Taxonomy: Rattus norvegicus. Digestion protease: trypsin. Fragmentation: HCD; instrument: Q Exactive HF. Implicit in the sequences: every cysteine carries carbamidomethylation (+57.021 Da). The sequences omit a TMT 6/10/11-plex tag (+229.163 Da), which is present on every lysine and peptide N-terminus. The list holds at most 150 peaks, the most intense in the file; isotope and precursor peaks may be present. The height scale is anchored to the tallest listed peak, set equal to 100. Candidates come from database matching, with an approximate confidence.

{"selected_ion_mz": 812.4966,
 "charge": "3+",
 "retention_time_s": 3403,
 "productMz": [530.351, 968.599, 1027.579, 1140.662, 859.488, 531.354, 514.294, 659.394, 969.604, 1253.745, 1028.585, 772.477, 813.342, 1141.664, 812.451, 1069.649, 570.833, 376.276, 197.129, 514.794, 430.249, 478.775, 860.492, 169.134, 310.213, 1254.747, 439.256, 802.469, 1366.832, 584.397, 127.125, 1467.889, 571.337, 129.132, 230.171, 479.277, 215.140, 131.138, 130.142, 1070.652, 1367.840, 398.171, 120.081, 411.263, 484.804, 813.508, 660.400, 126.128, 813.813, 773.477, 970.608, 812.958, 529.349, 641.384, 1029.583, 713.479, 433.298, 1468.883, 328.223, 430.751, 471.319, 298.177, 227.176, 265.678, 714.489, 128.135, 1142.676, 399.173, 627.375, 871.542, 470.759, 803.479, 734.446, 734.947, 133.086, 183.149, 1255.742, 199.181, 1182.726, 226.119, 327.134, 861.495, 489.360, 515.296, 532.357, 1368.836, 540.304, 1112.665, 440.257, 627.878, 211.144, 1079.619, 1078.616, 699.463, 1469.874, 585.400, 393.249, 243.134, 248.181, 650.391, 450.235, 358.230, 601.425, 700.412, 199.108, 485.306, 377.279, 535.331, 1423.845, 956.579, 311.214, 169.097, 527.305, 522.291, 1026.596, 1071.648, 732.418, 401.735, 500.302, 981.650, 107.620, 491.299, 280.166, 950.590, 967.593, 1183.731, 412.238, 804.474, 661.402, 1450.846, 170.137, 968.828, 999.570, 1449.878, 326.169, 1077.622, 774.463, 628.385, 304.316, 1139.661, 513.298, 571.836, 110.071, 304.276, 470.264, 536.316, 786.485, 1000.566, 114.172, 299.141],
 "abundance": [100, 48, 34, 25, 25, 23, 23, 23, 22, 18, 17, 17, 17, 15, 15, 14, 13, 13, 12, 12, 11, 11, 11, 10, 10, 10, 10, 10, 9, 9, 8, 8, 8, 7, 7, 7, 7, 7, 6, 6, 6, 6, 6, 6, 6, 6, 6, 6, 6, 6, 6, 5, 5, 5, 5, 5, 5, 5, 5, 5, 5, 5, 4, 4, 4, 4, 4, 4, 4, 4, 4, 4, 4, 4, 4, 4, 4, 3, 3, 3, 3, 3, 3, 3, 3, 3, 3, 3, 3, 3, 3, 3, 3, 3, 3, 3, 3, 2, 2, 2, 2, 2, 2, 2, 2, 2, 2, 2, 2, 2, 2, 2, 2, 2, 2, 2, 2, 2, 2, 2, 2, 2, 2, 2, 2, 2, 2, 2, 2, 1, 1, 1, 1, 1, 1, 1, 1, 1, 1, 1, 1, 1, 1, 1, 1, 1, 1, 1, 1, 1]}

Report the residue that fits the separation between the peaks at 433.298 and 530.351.
Gap of 97.053 observed, consistent with residue mass 97.053 for proline (P).

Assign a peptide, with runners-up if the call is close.
QLLW[+31.9898]GPALLITPVLEPGK 90%

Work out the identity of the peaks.
tag reporter 126.128 | tag reporter 127.125 | tag reporter 128.135 | tag reporter 129.132 | tag reporter 130.142 | tag reporter 131.138 | internal PA 169.097 | internal PV-CO 169.134 | internal PV-CO M+1 170.137 | internal PV 197.129 | internal TP 199.108 | internal LL-CO 199.181 | internal IT 215.140 | internal GPA 226.119 | internal LL 227.176 | cleaved tag 230.171 | internal LE 243.134 | y3++ 265.678 | internal TPV-H2O 280.166 | internal TPV 298.177 | internal PVL 310.213 | internal PVL M+1 311.214 | internal LIT 328.223 | b1+ 358.230 | y1+ 376.276 | y1+ M+1 377.279 | internal ITPV 411.263 | y2+ 433.298 | internal PVLE 439.256 | internal PVLE M+1 440.257 | y7++ 484.804 | y7++ M+1 485.306 | y3+ 530.351 | y3+ M+1 531.354 | y3+ M+2 532.357 | y8++ 535.331 | b3+ 584.397 | b3+ M+1 585.400 | y4-H2O+ 641.384 | y4+ 659.394 | y4+ M+1 660.400 | y4+ M+2 661.402 | y5+ 772.477 | y5+ M+1 773.477 | b4+ 802.469 | b4+ M+1 803.479 | b5+ 859.488 | b5+ M+1 860.492 | b5+ M+2 861.495 | y6+ 871.542 | y7-H2O+ 950.590 | y7+ 968.599 | y7+ M+1 969.604 | y7+ M+2 970.608 | b7+ 1027.579 | b7+ M+1 1028.585 | b7+ M+2 1029.583 | y8+ 1069.649 | y8+ M+1 1070.652 | y8+ M+2 1071.648 | a8+ 1112.665 | b8+ 1140.662 | b8+ M+1 1141.664 | b8+ M+2 1142.676 | y9+ 1182.726 | y9+ M+1 1183.731 | b9+ 1253.745 | b9+ M+1 1254.747 | b9+ M+2 1255.742 | b10+ 1366.832 | b10+ M+1 1367.840 | b10+ M+2 1368.836 | b11-H2O+ 1449.878 | b11-NH3+ 1450.846 | b11+ 1467.889 | b11+ M+1 1468.883

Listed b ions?
b1, b3, b4, b5, b7, b8, b9, b10 and b11.